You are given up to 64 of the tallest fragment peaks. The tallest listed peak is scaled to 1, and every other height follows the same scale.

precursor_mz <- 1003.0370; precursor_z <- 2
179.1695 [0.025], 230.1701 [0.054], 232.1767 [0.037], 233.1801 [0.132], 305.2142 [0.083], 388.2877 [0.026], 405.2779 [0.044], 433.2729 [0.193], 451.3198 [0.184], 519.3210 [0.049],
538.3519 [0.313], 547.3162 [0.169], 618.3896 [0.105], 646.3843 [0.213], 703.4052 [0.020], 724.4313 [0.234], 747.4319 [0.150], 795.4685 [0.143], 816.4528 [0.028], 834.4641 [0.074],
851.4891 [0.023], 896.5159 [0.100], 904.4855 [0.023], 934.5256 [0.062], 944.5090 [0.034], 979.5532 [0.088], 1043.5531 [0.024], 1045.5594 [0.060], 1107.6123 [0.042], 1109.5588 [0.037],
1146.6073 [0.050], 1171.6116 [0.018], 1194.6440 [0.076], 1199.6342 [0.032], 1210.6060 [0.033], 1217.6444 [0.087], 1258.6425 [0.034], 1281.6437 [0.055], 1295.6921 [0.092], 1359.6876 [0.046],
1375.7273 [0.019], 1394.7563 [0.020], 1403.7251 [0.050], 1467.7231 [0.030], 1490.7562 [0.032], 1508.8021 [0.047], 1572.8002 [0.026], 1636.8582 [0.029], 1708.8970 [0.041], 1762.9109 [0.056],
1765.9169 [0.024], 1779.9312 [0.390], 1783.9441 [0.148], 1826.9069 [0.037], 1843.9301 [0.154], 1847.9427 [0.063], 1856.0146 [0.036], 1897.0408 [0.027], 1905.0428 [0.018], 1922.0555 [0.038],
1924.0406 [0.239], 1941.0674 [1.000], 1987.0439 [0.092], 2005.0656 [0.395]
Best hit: [+304.2071]-QNVTSQM[+15.9949]TAWSK[+304.2071] - 0.99
Formula: C74[13C]14H143N19[15N]4O27S
Precursor error: -0.1 ppm
Intensity explained: 55%
Bond coverage: 11 of 11
Protein: Adipogenesis regulatory factor (ADIRF, A0A9F2REE8)
Location: 59-70
Precursor neutral mass: 2004.059 Da
Residues the ladder does not order: none
Annotated peaks: 305.2142 is cleaved tag, 405.2779 is a1+, 433.2729 is b1+, 451.3198 is y1+, 519.3210 is a2+, 538.3519 is y2+, 547.3162 is b2+, 618.3896 is a3+, 646.3843 is b3+, 724.4313 is y3+, 747.4319 is b4+, 795.4685 is y4+, 816.4528 is b5-H2O+, 834.4641 is b5+, 896.5159 is y5+, 944.5090 is b6-H2O+, 979.5532 is y6-CH4SO+, 1043.5531 is y6+, 1045.5594 is b7-CH4SO+, 1107.6123 is y7-CH4SO+, 1109.5588 is b7+, 1146.6073 is b8-CH4SO+, 1171.6116 is y7+, 1194.6440 is y8-CH4SO+, 1210.6060 is b8+, 1217.6444 is b9-CH4SO+, 1258.6425 is y8+, 1281.6437 is b9+, 1295.6921 is y9-CH4SO+, 1359.6876 is y9+, 1394.7563 is y10-CH4SO+, 1403.7251 is b10-CH4SO+, 1467.7231 is b10+, 1490.7562 is b11-CH4SO+, 1508.8021 is y11-CH4SO+, 1572.8002 is y11+, 2005.0656 is precursor+

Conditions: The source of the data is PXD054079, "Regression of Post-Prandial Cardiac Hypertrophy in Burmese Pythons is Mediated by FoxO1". The material is from Python bivittatus. Experimental condition: material: heart ventricle tissue; mixed: pooled feeding timepoints (TMT multiplex). The digestion used trypsin. Data were collected on Q Exactive HF-X. Fragment m/z values are singly charged equivalents where a charge could be assigned, and as recorded otherwise.